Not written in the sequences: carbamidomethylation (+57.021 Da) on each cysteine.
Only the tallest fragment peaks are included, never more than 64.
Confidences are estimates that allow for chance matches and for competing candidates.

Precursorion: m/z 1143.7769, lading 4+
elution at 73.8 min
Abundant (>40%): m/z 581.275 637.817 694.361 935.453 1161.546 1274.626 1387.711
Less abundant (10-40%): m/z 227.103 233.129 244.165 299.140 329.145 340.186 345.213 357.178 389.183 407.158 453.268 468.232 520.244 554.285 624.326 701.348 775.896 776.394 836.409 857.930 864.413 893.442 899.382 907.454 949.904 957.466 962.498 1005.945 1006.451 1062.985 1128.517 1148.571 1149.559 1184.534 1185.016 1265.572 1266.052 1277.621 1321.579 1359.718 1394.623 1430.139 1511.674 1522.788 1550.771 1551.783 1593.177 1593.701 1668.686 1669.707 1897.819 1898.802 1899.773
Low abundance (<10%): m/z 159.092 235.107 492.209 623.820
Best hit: RHPYFYAPELLYYAEQYNEILTQ(deam)CCAEADKESCLTPK (probable)
Modified residues: deamidation on Q23
Formula: C204H299N49O65S3
Monoisotopic mass: 4571.0760 Da
Mass error: +0.6 ppm
Bond coverage: 23 of 36
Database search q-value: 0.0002
Taxon: Mus musculus
Measured neutral mass: 4571.078 Da
Peak labels:
* 935.453 = b7
* 637.817 = b10++
* 581.275 = b9++
* 1161.546 = b9
* 1387.711 = b11
* 694.361 = b11++
* 1274.626 = b10
* 1551.783 = b12 iso1
* 1006.451 = y17++
* 244.165 = y2
* 340.186 = internal PEL
* 776.394 = b12++ iso1
* 1550.771 = b12
* 1266.052 = y21++
* 1430.139 = y24++
* 227.103 = internal PE
* 775.896 = b12++
* 1184.534 = y20++
* 1511.674 = y25++
* 864.413 = b6
* 1394.623 = y23++
* 1359.718 = a11
* 1898.802 = y16
* 1277.621 = y11
* 1593.177 = y26++
* 1668.686 = y14
* 907.454 = a7
* 962.498 = y8
* 1062.985 = y18++
* 1522.788 = a12
* 949.904 = y16++
* 701.348 = b5
* 1321.579 = y22-NH3++
* 899.382 = y15++
* 1148.571 = y10
* 345.213 = y3
* 453.268 = internal PELL
* 468.232 = b7++
* 357.178 = internal NEI
* 554.285 = b4
* 957.466 = b15++
* 329.145 = internal AEQ
* 520.244 = internal YNEI
* 407.158 = internal YNE
* 235.107 = internal YA
* 492.209 = internal YAEQ

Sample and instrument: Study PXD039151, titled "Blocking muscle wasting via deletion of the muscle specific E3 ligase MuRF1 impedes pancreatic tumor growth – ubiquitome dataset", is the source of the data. The biological source of the sample is Mus musculus. The study asks whether the muscle-specific E3 ubiquitin ligase MuRF1 is required for muscle wasting caused by pancreatic cancer. Wild-type and MuRF1 knockout mice received orthotopic KPC pancreatic tumor cells or saline (sham), and tibialis anterior muscles were collected over tumor progression. This dataset covers the ubiquitinome, measured on pooled muscle samples per group. Recorded for this sample: material: tibialis anterior muscle (pooled); extract: diGly (K-ε-GG) ubiquitin remnant peptide enrichment. Proteins were proteolysed with trypsin. Fragmentation was carried out by HCD, with Orbitrap Fusion Lumos as the instrument.